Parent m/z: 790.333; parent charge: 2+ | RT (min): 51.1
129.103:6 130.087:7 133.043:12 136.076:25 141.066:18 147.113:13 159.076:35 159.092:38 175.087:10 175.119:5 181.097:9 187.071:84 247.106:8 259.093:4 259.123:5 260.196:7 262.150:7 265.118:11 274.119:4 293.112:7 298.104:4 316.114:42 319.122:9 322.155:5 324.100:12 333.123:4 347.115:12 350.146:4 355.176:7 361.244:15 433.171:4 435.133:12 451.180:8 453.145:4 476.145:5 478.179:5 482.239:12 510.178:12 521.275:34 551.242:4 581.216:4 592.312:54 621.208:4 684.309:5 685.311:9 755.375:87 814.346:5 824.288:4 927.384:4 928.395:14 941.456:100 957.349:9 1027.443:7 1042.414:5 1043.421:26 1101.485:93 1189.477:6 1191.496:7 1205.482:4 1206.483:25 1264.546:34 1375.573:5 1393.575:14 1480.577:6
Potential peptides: {"GEEYC(cam)WYAC(cam)TIK": 0.99}
Modifications: carbamidomethylation on C5 and carbamidomethylation on C9; Explained intensity: 75%; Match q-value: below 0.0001; Neutral mass: 1578.651 Da; Residues the ladder does not order: G1-E2
Ions assigned: [(129.103, "y1-18"), (130.087, "y1-17"), (133.043, "imm(C(cam))"), (136.076, "imm(Y)"), (147.113, "y1"), (159.076, "a2"), (159.092, "imm(W)"), (187.071, "b2"), (259.093, "internal EE"), (260.196, "y2"), (265.118, "internal EY-28"), (293.112, "internal EY"), (298.104, "b3-18"), (316.114, "b3"), (319.122, "internal C(cam)W-28"), (324.100, "internal YC(cam)"), (333.123, "internal AC(cam)T"), (347.115, "internal C(cam)W"), (361.244, "y3"), (435.133, "internal EYC(cam)-18"), (453.145, "internal EYC(cam)"), (510.178, "internal YC(cam)W"), (521.275, "y4"), (551.242, "y8^2"), (581.216, "internal C(cam)WYA"), (592.312, "y5"), (755.375, "y6"), (941.456, "y7"), (1101.485, "y8"), (1264.546, "y9"), (1375.573, "y10-18")]

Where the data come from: The origin of the sample is Sordaria macrospora. Conditions of this sample: strain: R19027 (wild type); genotype: wild type; genome: PRJNA391581; material: mycelium; time: 7 days; medium: BMM liquid medium; method: trypsin digestion, pH 8. Digestion: trypsin.